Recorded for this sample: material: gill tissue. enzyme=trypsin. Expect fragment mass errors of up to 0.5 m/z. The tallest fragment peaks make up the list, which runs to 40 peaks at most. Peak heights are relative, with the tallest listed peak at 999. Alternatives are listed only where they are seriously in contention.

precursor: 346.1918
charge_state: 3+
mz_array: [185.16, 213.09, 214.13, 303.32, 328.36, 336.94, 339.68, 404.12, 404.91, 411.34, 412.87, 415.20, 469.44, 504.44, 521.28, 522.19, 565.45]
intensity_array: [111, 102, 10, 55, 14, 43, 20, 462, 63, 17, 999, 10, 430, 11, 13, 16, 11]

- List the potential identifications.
  VLQMFDKR
ID confidence: 0.99

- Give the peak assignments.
  a2 185.16
b2 213.09
y2 303.32
y6++ 412.87
y7++ 469.44

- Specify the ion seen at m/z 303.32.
  You are looking at y2 at m/z 303.32, which corresponds to the last 2 residues (KR), charge 1+.

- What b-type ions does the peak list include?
  b2.